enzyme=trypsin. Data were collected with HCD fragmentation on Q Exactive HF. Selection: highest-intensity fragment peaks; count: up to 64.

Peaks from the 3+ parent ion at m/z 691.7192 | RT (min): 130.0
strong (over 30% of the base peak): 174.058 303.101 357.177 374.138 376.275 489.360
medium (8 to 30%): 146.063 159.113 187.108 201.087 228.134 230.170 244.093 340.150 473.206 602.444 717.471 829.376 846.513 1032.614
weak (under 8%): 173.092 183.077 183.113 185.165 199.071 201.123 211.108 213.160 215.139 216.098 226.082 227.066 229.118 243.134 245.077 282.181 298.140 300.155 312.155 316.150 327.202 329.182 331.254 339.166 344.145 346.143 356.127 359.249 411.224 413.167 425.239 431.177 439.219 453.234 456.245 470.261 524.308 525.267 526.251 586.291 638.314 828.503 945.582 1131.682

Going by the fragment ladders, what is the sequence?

The precursor sits at m/z 691.7192 with charge 3+, so the neutral mass is 2072.136 Da.

y fragments, read from the C-terminus, starting with one water and one proton (19.018):
y1 376.275: +357.257 = K(+229.16)
y2 489.360: +113.085 = L/I
y3 602.444: +113.084 = L/I
y4 717.471: +115.027 = D
y5 846.513: +129.042 = E
y6 945.582: +99.069 = V
y7 1032.614: +87.032 = S
y8 1131.682: +99.068 = V
End of the y ladder to MH+: 941.46 = unidentified residues

The b ions, taken from the N-terminus, build up from a proton (1.007):
b1 174.058: +173.051 = M with the terminal +42.01
b2 303.101: +129.043 = E
b3 374.138: +71.037 = A
b4 473.206: +99.068 = V
b5 586.291: +113.085 = L/I
b7 829.376: +243.085 = possibly D + Q, or E + N, or G + W (order not shown)

Given the precursor mass, the b ion at 829.376 and the y ion at 1131.682 break bonds that are 113.09 apart: L/I

Result: (+42.01)-MEAVL[243.085]LVSVEDLLK(+229.16), incomplete where a mass is shown. L stands for leucine or isoleucine, which have the same mass.

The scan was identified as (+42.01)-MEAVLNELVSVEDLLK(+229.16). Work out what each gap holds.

NE weighs 243.086, for the gap of 243.085.
The whole peptide comes to 2072.128 Da, against 2072.136 measured.

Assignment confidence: high, 99%
Fragment matches: 146.063 a1 | 159.113 int. VS-CO | 173.092 int. EA-CO | 174.058 b1 | 183.077 int. EA-H2O | 185.165 int. VL-CO | 187.108 int. VS | 201.087 int. EA | 201.123 int. VE-CO | 211.108 int. VE-H2O | 213.160 int. VL | 215.139 int. EL-CO | 216.098 int. NE-CO | 226.082 int. NE-H2O | 227.066 int. ED-H2O | 228.134 int. LN | 229.118 int. VE | 230.170 intact tag | 243.134 int. EL | 244.093 int. NE | 245.077 int. ED | 298.140 int. SVE-H2O | 300.155 int. EAV | 303.101 b2 | 316.150 int. SVE | 327.202 int. VLN | 339.166 int. LNE-H2O | 344.145 int. VED | 346.143 a3 | 356.127 b3-H2O | 357.177 int. LNE | 359.249 y1-NH3 | 374.138 b3 | 376.275 y1 | 431.177 int. SVED | 456.245 int. VLNE | 470.261 int. LNEL | 473.206 b4 | 489.360 y2 | 586.291 b5 | 602.444 y3 | 717.471 y4 | 828.503 y5-H2O | 829.376 b7 | 846.513 y5 | 945.582 y6 | 1032.614 y7 | 1131.682 y8